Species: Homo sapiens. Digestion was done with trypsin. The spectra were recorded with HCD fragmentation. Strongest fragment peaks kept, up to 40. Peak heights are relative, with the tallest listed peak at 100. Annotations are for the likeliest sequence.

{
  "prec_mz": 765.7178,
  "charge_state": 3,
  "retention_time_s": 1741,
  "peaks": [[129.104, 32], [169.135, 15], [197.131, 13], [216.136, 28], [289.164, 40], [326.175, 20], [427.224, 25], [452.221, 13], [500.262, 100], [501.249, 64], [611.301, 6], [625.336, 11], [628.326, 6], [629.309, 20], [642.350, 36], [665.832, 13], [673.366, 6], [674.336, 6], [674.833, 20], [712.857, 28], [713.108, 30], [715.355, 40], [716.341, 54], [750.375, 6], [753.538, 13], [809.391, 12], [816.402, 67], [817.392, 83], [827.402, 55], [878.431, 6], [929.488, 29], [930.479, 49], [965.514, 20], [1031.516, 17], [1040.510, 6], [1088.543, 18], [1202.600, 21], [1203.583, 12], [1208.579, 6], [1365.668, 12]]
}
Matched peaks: y(2) +NR (289.164), y(4) +PN[+0.9840] (501.249), y(5) +Q (629.309), y(6) +S (716.341), y(7) +T (817.392), y(8) +L (930.479), y(9) +T (1031.516), y(10) +G (1088.543), y(11) +N (1202.600), y(12)^2 +Q (665.832), y(15)^2 +PPE (827.402), y(19)^2 (1040.510), b(2) +SK (216.136), b(6) (642.350), b(9) +PPE (965.514), b(13) (1365.668), b(6)-17 (625.336), b(13)-18^2 (674.336), b(13)-17^2 (674.833), int. PV-28 (169.135), int. PV (197.131), int. PVE (326.175), int. PVET (427.224), int. PPEQ (452.221)
Proposed peptides:
1) SKPVETPPEQNGTLTSQPN[+0.9840]NR | 80%
2) SKPVETPPEQNGTLTSQ[+0.9840]PNNR | 15%
Protein's organism: Homo sapiens